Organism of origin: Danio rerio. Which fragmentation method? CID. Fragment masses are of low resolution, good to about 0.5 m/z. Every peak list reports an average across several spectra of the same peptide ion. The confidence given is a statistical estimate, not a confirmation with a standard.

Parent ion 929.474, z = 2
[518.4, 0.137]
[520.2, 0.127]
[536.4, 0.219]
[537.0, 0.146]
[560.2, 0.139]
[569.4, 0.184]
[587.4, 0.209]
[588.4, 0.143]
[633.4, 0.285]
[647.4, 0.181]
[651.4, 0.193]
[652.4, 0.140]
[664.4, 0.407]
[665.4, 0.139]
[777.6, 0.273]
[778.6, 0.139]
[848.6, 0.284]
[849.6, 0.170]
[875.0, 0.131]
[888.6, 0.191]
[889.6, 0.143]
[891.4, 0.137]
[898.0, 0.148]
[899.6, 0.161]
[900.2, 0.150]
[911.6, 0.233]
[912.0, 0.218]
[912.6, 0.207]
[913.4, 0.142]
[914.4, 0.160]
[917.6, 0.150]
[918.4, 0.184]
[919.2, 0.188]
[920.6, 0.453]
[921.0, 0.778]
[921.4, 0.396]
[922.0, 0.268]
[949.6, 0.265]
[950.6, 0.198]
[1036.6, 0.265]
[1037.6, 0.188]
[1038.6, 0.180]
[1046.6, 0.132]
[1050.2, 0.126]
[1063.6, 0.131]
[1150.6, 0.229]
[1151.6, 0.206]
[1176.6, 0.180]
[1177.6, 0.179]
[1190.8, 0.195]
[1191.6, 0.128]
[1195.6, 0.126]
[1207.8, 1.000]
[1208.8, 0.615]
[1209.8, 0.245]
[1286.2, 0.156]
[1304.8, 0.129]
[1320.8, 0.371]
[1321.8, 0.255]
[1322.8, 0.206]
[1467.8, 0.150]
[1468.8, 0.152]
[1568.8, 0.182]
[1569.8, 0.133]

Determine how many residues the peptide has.
The peptide has 17 residues.

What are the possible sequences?
1. MSATFIGNSTAIQEIFK	99%

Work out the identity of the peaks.
y11	1207.8
y11 isotope	1208.8
prec-H2O^2+	920.6
y5	664.4
y12	1320.8
b6-H2O	633.4
y7	848.6
y6	777.6
y8	949.6
y9	1036.6
y12 isotope	1321.8
y10	1150.6
y4	536.4
y10 isotope	1151.6
y8 isotope	950.6
b6	651.4
y9 isotope	1037.6
y14	1568.8
y5-NH3	647.4
b12-H2O	1176.6
y7 isotope	849.6
y13 isotope	1468.8
y13	1467.8
y5 isotope	665.4
y6 isotope	778.6
y4-H2O	518.4
b9-H2O	891.4
y14 isotope	1569.8
b11-H2O	1063.6
b13-H2O	1304.8

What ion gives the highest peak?
The m/z 1207.8 peak is y11, meaning the last 11 residues (GNSTAIQEIFK), charge 1+.